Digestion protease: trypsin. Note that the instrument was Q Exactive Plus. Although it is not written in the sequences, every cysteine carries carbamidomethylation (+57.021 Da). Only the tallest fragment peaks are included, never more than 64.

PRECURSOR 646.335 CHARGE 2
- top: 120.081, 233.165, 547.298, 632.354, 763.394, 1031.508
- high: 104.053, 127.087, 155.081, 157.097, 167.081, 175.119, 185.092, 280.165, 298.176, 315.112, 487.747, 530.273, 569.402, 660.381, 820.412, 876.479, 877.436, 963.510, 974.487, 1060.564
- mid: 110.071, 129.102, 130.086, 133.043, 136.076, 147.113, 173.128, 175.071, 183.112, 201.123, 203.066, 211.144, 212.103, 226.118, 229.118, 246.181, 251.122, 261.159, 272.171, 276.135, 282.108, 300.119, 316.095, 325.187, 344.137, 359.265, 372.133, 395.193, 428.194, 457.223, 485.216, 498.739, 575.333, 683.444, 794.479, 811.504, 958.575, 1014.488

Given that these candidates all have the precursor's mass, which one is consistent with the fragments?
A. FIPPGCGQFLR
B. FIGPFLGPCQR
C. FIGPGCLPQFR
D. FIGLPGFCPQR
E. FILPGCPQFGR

Candidate C: FIGPGCLPQFR. Matched fragment ions of the b and y series: 3 for A, 6 for B, 9 for C, 5 for D and 3 for E.

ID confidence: very high
Peaks accounted for: 120.081 immonium F, 127.087 int(GP-CO), 133.043 immonium C(cam), 155.081 int(GP), 175.119 y1, 211.144 int(LP), 212.103 int(GPG), 226.118 int(PQ), 233.165 a2, 261.159 b2, 276.135 int(QF), 315.112 int(PGC), 325.187 int(IGPG), 372.133 int(GPGC), 428.194 int(PGCL), 487.747 y8 2+, 530.273 y4-NH3, 547.298 y4, 660.381 y5, 820.412 y6, 877.436 y7, 974.487 y8, 1014.488 y9-NH3, 1031.508 y9